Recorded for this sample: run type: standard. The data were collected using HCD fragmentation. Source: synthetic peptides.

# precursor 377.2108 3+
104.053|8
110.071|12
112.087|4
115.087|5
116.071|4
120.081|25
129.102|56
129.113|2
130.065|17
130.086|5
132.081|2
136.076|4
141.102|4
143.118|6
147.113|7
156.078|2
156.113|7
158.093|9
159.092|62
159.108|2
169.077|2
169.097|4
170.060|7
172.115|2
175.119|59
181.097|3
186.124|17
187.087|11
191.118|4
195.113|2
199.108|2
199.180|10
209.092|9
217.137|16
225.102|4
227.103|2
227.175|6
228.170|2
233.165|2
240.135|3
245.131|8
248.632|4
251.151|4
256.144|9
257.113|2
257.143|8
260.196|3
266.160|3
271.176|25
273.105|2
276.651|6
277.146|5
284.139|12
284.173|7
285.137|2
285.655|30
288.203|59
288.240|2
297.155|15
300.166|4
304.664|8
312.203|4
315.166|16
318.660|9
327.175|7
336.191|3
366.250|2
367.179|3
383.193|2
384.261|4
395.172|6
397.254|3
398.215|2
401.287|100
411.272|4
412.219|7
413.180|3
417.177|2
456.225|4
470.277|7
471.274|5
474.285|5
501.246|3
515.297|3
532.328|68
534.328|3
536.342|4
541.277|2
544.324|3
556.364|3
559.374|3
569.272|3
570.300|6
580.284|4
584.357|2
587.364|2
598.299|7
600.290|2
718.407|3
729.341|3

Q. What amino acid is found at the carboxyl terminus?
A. Arginine [R].

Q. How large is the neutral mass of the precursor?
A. 1128.611 Da, the result of (m/z minus 1.00728) times 3.

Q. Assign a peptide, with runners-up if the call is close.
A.
1. GKEPWMILR [0.99]

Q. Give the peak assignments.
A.
401.287  y(3)+
532.328  y(4)+
159.092  Imm-W
175.119  y(1)+
288.203  y(2)+
271.176  y(2)-NH3+
186.124  b(2)+
217.137  int(MI-CO)
315.166  b(3)+
297.155  b(3)-H2O+
284.139  int(PW)
199.180  int(IL-CO)
158.093  y(1)-NH3+
209.092  int(EP-H2O)
256.144  int(PW-CO)
104.053  Imm-M
245.131  int(MI)
598.299  b(5)+
412.219  b(4)+
395.172  int(EPW-H2O)
227.175  int(IL)
570.300  a(5)+
169.097  b(2)-NH3+
580.284  b(5)-H2O+
384.261  y(3)-NH3+
112.087  Imm-R-NH3
718.407  y(5)+
729.341  b(6)+
515.297  y(4)-NH3+
413.180  int(EPW)
541.277  int(KEPW)
227.103  int(EP)
129.113  Imm-R
199.108  int(EP-CO)

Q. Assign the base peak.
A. The signal at m/z 401.287 corresponds to y(3)+, namely the last 3 residues (ILR), charge 1+.

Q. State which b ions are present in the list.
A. b2, b3, b4, b5 and b6.

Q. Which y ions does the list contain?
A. y1, y2, y3, y4 and y5.

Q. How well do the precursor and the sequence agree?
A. The theoretical m/z is 377.2111, which gives an error of -0.7 ppm.